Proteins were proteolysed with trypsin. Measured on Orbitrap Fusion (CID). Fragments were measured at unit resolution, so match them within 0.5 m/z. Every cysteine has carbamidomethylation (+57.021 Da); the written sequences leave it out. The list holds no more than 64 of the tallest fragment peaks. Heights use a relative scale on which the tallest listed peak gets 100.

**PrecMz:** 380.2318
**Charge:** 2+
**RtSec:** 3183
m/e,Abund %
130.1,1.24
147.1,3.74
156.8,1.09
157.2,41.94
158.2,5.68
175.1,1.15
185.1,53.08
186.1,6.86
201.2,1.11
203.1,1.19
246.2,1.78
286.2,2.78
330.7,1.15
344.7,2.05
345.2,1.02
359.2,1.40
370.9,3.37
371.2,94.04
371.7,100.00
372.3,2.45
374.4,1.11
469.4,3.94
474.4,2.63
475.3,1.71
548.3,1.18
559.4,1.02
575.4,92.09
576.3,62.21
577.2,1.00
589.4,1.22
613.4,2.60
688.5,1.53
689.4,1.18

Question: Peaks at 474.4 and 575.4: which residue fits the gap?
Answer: The spacing comes out at 101.0. That corresponds to threonine (T), residue mass 101.0.

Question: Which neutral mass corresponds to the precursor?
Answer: 758.449 Da. Working: subtract the proton mass 1.00728 from the m/z, then multiply by 2.

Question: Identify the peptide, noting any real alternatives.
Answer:
* ALTDIVK	99%

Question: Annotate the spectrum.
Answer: 147.1 = y1; 157.2 = a2; 185.1 = b2; 286.2 = b3; 344.7 = y6(2+); 371.7 = p-H2O(2+); 474.4 = y4; 575.4 = y5; 613.4 = b6